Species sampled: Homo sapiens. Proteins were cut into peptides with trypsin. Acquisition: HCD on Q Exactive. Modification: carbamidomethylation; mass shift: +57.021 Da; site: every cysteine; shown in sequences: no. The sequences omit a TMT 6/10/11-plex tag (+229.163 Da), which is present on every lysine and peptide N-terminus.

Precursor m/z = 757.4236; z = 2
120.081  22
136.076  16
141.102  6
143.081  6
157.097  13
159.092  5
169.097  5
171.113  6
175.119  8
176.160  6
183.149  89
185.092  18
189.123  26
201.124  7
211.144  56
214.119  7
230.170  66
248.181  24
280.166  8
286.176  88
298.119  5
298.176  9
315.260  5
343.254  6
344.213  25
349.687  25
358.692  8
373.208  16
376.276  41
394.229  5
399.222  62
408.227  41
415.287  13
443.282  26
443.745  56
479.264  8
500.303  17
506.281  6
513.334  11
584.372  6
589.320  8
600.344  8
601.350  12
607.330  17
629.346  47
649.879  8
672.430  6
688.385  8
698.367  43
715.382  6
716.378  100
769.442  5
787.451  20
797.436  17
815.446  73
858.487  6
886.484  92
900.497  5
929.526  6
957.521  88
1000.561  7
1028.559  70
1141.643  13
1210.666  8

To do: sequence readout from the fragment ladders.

Since the precursor at m/z 757.4236 has charge 2+, its neutral mass is 1512.833 Da.

y ions: C-terminus first, starting mass water plus a proton (19.018):
y2 189.123: +170.105 = a gap (could be A + V, or G + L/I, in either order)
y3 286.176: +97.053 = P
y4 373.208: +87.032 = S
Last y ion to MH+: 1140.63 = an unread stretch

The b ladder begins at 1.007 (a proton) and is read from the N-terminus:
b1 344.213: +343.206 = N with the terminal +229.16
b2 443.282: +99.069 = V
b3 500.303: +57.021 = G
b4 629.346: +129.043 = E
b5 716.378: +87.032 = S
b6 815.446: +99.068 = V
b7 886.484: +71.038 = A
b8 957.521: +71.037 = A
b9 1028.559: +71.038 = A
b10 1141.643: +113.084 = L/I

Together the steps give NVGESVAAALSP<170.105>, with each open stretch written as its mass. Read L as L or I.

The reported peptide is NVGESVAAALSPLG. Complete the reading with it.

170.105 Da is LG, whose residues add up to 170.106.
Peptide mass: 1512.835 Da (calculated).

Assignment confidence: 99%
Matched peaks: y2 at 189.12 | y3 at 286.18 | y4 at 373.21 | b1 at 344.21 | b2 at 443.28 | b3 at 500.30 | b4 at 629.35 | b5 at 716.38 | b6 at 815.45 | b7 at 886.48 | b8 at 957.52 | b9 at 1028.56 | b10 at 1141.64 | y2-H2O at 171.11 | b5-H2O at 698.37 | b6-H2O at 797.44 | b11-H2O at 1210.67 | a2 at 415.29 | a4 at 601.35 | a5 at 688.39 | a6 at 787.45 | a7 at 858.49 | a8 at 929.53 | a9 at 1000.56 | int(AA) at 143.08 | int(VG) at 157.10 | int(PL-CO) at 183.15 | int(SP) at 185.09 | int(LS) at 201.12 | int(PL) at 211.14 | int(AAA) at 214.12 | int(LSP-H2O) at 280.17 | int(LSP) at 298.18 | intact tag at 230.17